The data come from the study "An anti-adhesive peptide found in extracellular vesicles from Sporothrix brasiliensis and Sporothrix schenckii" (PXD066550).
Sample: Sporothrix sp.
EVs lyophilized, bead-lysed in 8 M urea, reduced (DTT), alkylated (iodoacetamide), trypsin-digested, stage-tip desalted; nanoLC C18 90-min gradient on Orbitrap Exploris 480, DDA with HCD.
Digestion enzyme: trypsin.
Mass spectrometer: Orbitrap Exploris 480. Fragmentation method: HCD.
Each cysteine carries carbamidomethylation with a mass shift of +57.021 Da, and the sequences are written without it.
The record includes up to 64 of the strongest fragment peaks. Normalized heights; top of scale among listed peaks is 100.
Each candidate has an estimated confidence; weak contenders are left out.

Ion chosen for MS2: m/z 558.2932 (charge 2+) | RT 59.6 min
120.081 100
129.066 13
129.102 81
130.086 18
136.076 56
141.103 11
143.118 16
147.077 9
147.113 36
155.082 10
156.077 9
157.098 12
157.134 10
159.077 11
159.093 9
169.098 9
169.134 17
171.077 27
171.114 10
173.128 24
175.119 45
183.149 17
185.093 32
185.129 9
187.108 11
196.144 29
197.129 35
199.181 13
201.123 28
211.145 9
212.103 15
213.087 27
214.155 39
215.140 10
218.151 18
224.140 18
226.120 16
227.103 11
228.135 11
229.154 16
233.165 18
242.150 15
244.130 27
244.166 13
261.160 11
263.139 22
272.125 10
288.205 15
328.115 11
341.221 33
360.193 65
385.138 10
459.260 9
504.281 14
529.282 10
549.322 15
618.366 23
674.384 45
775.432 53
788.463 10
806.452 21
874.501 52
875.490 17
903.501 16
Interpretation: DPDGLGVMIAK [almost certain]
Modified residues: none
Molecular formula: C48H82N12O16S
Bonds covered: 6 of 10
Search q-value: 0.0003
Observed mass: 1114.572 Da
Residues the ladder does not order: D1-P2, G6-I9
Ion assignments:
* 129.10 = y(1)-H2O+
* 130.09 = y(1)-NH3+
* 147.11 = y(1)+
* 185.09 = a(2)+
* 201.12 = y(2)-NH3+
* 213.09 = b(2)+
* 218.15 = y(2)+
* 328.12 = b(3)+
* 385.14 = b(4)+
* 618.37 = y(6)+
* 903.50 = y(9)+